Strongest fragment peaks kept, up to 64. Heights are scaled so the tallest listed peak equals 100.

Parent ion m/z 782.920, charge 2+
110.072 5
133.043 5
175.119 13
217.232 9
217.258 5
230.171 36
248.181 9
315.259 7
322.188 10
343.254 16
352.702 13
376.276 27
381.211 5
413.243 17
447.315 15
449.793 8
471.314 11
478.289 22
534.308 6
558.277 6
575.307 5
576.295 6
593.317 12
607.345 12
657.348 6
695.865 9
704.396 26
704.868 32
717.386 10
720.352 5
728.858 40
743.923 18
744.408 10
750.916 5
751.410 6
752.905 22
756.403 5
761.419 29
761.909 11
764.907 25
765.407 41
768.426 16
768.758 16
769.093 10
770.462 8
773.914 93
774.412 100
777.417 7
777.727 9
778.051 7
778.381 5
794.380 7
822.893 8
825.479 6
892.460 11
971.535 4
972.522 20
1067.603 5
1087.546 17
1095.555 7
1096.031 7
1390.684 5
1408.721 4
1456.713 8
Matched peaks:
mz,ion
175.119,y1
230.171,whole tag
315.259,a1
322.188,y2
343.254,b1
471.314,b2
478.289,y3
575.307,y4-18
576.295,y4-17
593.317,y4
695.865,b10^2
770.462,b5
773.914,prec-18^2
774.412,prec-17^2
972.522,b7
1087.546,b8
Candidate: [TMT6plex]-LQGLESDDRFR [near certain]
Mods: a TMT 6/10/11-plex tag on the N-terminus
Chemical formula: C64[13C]4H110N19[15N]O22
Share of listed intensity explained: 40%
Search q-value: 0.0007
Observed mass: 1563.825 Da
Termini: one end was not made by the enzyme
Residues whose order the peaks leave open: G3-E5, S6-D7

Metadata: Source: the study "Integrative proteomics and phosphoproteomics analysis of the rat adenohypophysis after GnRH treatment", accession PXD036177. The analysed material came from Rattus norvegicus. Proteolysis: trypsin. Acquisition details: instrument Q Exactive HF, fragmentation HCD.